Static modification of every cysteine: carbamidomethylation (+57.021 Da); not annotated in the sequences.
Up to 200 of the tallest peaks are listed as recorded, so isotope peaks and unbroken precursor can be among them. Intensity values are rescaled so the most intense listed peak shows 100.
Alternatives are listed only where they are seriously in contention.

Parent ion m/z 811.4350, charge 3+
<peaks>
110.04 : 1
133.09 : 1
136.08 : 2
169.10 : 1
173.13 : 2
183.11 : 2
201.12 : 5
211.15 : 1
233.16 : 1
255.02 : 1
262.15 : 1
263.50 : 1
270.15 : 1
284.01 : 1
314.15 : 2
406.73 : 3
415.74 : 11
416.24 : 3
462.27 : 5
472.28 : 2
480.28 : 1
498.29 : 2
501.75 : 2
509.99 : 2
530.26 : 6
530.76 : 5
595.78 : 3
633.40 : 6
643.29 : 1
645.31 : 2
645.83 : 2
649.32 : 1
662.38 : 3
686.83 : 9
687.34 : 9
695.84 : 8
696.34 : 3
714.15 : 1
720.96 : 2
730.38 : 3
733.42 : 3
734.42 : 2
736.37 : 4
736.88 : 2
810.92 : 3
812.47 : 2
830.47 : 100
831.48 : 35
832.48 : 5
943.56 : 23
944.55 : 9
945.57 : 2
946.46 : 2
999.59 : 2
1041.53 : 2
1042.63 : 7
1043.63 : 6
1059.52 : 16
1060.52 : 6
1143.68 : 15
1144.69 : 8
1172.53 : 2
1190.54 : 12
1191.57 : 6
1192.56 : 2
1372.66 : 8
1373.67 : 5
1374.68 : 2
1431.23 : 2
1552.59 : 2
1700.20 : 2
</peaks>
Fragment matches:
m/z 262.15: y2 +SR
m/z 462.27: y4 +VT
m/z 662.38: y6 +TV
m/z 733.42: y7 +A
m/z 830.47: y8 +P
m/z 415.74: y8++
m/z 943.56: y9 +I
m/z 472.28: y9++
m/z 1042.63: y10 +V
m/z 1143.68: y11 +T
m/z 211.15: b2 +LP
m/z 498.29: b5 +SSI
m/z 730.38: b7 +TM
m/z 1059.52: b11
m/z 1190.54: b12 +M
m/z 406.73: y8-H2O++
m/z 480.28: b5-H2O
m/z 1172.53: b12-H2O
m/z 1372.66: b14-H2O
m/z 169.10: int PA
m/z 173.13: int SI-CO
m/z 183.11: int SI-H2O
m/z 201.12: int SI
m/z 270.15: int PAT
m/z 416.24: y8++ isotope
m/z 734.42: y7 isotope
m/z 831.48: y8 isotope
m/z 832.48: y8 2nd isotope
m/z 944.55: y9 isotope
m/z 1043.63: y10 isotope
m/z 1060.52: b11 isotope
m/z 1144.69: y11 isotope
m/z 1373.67: b14-H2O isotope
m/z 1374.68: b14-H2O 2nd isotope
Shortlist: {"LPSSITMSQGGMVTVIPATVVTSR": 0.85, "something else": 0.15}
Modified residues: none
Elemental formula: C104H182N28O34S2
Monoisotopic mass: 2431.2815 Da
From protein: TOX high mobility group box family member 4 (TOX4, O94842)
Position in protein: 375-398

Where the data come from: The material is from Homo sapiens. Fragmented by HCD.